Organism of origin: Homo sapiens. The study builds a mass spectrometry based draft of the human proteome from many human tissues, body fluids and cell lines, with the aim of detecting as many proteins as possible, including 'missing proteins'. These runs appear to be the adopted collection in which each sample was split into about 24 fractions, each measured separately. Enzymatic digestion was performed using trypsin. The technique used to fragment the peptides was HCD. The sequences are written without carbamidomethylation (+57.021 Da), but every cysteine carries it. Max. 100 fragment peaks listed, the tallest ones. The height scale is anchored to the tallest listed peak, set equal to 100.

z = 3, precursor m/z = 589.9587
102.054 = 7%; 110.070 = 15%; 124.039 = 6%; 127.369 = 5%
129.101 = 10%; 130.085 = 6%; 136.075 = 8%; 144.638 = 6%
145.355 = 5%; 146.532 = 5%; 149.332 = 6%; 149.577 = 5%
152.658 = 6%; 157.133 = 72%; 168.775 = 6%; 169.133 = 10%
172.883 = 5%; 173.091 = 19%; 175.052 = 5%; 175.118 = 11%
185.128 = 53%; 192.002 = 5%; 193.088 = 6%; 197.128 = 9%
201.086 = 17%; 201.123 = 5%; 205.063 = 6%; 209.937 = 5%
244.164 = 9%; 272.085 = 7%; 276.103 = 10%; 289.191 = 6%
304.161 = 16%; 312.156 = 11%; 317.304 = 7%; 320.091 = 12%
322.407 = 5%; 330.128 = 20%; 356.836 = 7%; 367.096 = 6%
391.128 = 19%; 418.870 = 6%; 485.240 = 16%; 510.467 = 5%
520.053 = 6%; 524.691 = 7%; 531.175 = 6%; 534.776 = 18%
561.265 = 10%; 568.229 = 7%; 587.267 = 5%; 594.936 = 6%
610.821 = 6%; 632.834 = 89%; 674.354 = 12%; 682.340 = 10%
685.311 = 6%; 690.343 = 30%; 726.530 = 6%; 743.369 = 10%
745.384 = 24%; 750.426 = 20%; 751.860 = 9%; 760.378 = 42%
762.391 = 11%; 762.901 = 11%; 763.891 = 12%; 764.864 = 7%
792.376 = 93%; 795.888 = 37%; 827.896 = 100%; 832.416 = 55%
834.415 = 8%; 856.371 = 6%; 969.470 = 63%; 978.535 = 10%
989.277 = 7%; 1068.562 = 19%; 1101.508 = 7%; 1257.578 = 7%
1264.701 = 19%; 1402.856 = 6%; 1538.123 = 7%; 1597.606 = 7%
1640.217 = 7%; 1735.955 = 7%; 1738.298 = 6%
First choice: IAGM[Oxidation]DPVVHSALQEER
Estimated confidence: 99%
Other contenders: n/a
Formula: C74H122N22O26S; Share of listed intensity explained: 60%; Cleavages seen: 12 of 15; Observed mass: 1766.854 Da; Order not fixed by the main ion series: G3-M4, P6-V7, Q13-E14
Explained peaks:
m/z 102.054: Imm-E
m/z 110.070: Imm-H
m/z 157.133: a2
m/z 169.133: internal-PV-CO
m/z 175.118: y1
m/z 185.128: b2
m/z 197.128: internal-PV
m/z 205.063: internal-GM[Oxidation]
m/z 276.103: internal-AGM[Oxidation]
m/z 304.161: y2
m/z 312.156: internal-DPV
m/z 320.091: internal-GM[Oxidation]D
m/z 391.128: internal-AGM[Oxidation]D
m/z 485.240: y8++
m/z 534.776: y9++
m/z 561.265: y4
m/z 632.834: y11++
m/z 674.354: y5
m/z 690.343: y12++
m/z 745.384: y6
m/z 760.378: y14-CH4SO++
m/z 792.376: y14++
m/z 827.896: y15++
m/z 832.416: y7
m/z 969.470: y8